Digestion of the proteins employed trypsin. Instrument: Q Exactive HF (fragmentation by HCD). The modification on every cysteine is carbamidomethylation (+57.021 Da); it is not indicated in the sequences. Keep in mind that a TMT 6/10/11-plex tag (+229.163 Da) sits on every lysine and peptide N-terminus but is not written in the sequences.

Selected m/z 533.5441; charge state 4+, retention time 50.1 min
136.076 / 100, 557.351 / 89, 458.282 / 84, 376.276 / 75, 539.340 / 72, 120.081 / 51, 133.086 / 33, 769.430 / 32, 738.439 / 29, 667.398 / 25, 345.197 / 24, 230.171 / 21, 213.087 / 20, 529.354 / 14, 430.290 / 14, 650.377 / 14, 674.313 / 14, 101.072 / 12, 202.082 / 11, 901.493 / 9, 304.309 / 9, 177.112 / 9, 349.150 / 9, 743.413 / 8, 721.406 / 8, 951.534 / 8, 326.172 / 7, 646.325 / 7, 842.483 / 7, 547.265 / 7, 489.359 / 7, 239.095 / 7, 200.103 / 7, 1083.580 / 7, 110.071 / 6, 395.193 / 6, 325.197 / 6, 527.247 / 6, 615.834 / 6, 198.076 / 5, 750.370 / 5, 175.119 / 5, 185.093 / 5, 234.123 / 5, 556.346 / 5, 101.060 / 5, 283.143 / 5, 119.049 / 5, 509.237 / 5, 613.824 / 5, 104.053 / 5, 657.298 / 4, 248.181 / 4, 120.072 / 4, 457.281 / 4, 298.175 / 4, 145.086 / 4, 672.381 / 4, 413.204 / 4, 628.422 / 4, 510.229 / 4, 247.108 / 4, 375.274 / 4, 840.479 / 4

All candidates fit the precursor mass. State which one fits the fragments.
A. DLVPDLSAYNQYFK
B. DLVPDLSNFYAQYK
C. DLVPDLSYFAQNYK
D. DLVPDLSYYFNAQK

The peptide is DLVPDLSNFYAQYK (B). Matching the b and y ions to the spectrum gives 5 for A, 10 for B, 6 for C and 5 for D.

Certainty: 99%
Fragment matches: 101.072 is immonium Q, 120.081 is immonium F, 136.076 is immonium Y, 185.093 is int PD-CO, 200.103 is int AQ, 202.082 is int SN, 213.087 is int PD, 230.171 is cleaved tag, 326.172 is int PDL, 345.197 is b1, 349.150 is int SNF, 376.276 is y1, 413.204 is int PDLS, 430.290 is a2, 458.282 is b2, 527.247 is int PDLSN, 529.354 is a3, 539.340 is y2, 557.351 is b3, 650.377 is y3-NH3, 667.398 is y3, 674.313 is int PDLSNF, 721.406 is y4-NH3, 738.439 is y4, 769.430 is b5, 901.493 is y5, 951.534 is b7-H2O, 1083.580 is b8